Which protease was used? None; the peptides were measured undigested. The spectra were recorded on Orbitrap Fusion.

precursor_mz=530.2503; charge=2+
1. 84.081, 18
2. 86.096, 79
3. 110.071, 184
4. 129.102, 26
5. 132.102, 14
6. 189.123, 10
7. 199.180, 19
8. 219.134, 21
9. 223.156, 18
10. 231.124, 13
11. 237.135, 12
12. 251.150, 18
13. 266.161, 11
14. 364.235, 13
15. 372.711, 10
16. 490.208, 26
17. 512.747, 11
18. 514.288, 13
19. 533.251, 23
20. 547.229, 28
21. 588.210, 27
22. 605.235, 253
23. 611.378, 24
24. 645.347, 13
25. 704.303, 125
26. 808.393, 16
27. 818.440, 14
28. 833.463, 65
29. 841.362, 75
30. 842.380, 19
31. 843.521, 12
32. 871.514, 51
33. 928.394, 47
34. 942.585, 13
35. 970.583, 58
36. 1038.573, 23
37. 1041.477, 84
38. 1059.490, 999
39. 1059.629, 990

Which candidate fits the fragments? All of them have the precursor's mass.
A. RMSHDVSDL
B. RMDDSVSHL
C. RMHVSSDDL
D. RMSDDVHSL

RMSDDVHSL, candidate D. Matched b and y ions stand at 2 for A, 4 for B, 2 for C and 7 for D.

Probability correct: 0.99
Ion assignments:
y1	132.102
y2	219.134
b4	490.208
b5	605.235
b6	704.303
b7	841.362
b8	928.394
b5-NH3	588.210
parent	1059.490
imm L/I	86.096
imm H	110.071
Apparently also in the isolation window: LLHKHIEVA, 2+, precursor 530.32. Ions: y2 189.123, b3 364.235, y7 833.463, b7 871.514, b8 970.583